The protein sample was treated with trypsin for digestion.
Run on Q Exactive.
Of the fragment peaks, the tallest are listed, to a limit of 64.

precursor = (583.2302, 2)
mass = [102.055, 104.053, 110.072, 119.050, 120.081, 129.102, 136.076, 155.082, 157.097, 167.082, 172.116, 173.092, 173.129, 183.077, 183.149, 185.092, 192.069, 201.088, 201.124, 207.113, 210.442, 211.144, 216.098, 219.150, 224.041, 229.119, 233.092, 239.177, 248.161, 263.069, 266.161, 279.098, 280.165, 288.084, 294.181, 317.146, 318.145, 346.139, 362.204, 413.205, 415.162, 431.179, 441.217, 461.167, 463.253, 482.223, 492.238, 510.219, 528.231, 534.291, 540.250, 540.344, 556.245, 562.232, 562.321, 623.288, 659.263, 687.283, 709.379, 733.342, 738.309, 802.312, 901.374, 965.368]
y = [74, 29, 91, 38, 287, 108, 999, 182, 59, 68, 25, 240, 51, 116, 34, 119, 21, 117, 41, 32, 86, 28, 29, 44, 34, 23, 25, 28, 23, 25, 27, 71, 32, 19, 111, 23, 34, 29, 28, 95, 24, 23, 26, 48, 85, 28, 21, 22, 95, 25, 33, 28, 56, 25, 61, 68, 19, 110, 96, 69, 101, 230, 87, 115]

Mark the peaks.
y(2) +FK: 294.181
y(3) +M(+15.99): 441.217
y(4) +D: 556.245
y(5) +M: 687.283
y(6) +D: 802.312
y(7) +Y: 965.368
b(2) +EA: 201.088
y(1)-H2O: 129.102
y(5)-CH4SO: 623.288
y(6)-CH4SO: 738.309
y(7)-CH4SO: 901.374
b(2)-H2O: 183.077
b(3)-H2O: 346.139
b(4)-H2O: 461.167
a(1): 102.055
a(2): 173.092
internal-DM(+15.99): 263.069
internal-YD: 279.098
imm M: 104.053
imm F: 120.081
imm Y: 136.076

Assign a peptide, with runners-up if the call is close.
EAYDMDM(+15.99)FK (firm, 98%)

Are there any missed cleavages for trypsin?
Missed sites: 0.

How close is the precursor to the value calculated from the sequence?
The m/z should be 583.2307 in theory, so the error is -0.8 ppm.